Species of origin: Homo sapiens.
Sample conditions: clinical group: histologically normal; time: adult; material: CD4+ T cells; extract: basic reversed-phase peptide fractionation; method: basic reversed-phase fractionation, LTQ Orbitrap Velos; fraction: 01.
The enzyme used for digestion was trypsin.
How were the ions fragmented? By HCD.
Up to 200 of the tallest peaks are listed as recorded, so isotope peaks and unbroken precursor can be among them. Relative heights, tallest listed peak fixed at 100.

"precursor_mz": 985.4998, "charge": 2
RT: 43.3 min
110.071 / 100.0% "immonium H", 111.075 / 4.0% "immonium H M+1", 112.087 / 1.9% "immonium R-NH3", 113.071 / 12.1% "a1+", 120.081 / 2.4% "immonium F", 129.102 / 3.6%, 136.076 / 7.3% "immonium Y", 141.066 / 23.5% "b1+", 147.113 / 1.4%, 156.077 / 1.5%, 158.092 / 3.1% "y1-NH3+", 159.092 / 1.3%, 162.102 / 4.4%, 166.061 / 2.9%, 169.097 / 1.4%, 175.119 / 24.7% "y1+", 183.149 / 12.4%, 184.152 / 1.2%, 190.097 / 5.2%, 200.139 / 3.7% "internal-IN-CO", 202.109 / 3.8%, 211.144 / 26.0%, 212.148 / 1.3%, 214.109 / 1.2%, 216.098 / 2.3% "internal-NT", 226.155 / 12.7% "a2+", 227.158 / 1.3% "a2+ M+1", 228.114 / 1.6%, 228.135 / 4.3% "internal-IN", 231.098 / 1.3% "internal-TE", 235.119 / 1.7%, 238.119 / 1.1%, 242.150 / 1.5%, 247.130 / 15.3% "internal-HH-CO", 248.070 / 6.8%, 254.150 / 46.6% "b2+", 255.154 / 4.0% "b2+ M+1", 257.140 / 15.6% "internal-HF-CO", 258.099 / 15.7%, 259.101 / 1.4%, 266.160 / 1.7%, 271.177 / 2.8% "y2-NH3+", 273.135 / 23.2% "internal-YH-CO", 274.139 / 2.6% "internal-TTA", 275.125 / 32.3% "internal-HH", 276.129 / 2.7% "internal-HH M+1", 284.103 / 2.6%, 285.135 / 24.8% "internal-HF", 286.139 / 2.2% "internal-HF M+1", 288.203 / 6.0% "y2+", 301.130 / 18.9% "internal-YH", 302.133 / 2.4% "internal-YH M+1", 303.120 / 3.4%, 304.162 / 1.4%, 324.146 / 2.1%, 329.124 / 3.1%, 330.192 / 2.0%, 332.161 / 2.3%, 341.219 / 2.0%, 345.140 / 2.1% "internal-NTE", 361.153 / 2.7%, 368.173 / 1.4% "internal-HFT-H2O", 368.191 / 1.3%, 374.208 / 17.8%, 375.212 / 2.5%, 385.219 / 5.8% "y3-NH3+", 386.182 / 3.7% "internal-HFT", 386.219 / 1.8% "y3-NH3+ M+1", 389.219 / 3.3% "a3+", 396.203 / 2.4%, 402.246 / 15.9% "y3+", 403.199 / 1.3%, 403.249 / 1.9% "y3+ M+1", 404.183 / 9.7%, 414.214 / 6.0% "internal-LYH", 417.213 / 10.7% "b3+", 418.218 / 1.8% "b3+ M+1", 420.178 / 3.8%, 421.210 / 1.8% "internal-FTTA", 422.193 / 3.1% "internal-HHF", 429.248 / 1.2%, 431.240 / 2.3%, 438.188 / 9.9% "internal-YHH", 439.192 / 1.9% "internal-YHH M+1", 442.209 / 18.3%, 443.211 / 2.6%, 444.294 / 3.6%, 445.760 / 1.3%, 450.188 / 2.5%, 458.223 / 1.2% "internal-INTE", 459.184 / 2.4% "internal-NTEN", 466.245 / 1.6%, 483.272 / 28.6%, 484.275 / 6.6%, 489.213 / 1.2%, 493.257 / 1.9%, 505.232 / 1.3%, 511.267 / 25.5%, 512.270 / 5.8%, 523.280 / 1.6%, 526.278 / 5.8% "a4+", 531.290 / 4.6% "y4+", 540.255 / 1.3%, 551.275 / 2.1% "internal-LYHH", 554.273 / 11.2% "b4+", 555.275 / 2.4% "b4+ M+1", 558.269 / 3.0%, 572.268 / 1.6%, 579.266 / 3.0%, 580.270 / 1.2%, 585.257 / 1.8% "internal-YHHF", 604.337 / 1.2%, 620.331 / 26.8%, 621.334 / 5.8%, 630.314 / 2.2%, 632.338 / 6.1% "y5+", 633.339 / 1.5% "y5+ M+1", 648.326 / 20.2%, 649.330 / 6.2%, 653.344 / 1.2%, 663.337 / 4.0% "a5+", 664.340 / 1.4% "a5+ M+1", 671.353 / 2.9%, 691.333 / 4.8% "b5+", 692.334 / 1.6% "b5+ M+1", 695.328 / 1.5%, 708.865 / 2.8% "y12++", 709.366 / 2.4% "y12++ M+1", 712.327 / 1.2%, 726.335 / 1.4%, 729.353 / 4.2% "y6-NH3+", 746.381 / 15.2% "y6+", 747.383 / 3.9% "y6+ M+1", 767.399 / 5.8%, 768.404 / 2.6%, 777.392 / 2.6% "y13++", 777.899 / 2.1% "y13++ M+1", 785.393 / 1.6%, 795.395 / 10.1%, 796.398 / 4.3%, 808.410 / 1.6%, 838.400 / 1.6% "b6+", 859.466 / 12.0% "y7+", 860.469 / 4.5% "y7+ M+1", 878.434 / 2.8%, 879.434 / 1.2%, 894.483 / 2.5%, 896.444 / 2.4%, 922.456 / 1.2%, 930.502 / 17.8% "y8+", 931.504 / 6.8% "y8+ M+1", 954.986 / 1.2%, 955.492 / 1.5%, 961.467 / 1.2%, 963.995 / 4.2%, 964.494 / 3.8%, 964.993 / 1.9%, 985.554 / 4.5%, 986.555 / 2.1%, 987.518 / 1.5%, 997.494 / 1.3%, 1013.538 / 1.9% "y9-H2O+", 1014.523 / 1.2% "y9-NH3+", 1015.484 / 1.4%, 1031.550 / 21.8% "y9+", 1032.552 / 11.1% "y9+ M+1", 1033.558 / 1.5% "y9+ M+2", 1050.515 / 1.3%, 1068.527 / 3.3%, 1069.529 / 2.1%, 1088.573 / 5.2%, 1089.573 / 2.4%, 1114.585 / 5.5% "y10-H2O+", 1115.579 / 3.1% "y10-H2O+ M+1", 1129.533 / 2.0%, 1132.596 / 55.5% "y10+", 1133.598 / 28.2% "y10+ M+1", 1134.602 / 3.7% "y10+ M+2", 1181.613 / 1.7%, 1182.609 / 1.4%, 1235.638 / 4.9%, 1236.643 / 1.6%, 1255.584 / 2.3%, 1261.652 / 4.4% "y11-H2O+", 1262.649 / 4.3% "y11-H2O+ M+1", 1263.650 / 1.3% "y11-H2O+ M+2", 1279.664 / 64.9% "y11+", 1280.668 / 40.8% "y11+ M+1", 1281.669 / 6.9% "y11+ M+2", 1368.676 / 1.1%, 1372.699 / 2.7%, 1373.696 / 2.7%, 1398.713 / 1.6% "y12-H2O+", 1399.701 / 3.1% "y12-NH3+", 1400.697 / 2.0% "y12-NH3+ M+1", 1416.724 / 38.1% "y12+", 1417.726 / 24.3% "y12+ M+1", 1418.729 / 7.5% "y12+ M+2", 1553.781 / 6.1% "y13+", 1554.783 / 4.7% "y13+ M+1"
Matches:
* (carb)-PLYHHFTTAINTENIR (confidence 0.99)
Modifications: carbamylation on the N-terminus; Formula: C88H132N26O26; Monoisotopic mass: 1968.9806 Da; Share of listed intensity explained: 68%; Cleavages seen: 15 of 15; Taxon: Homo sapiens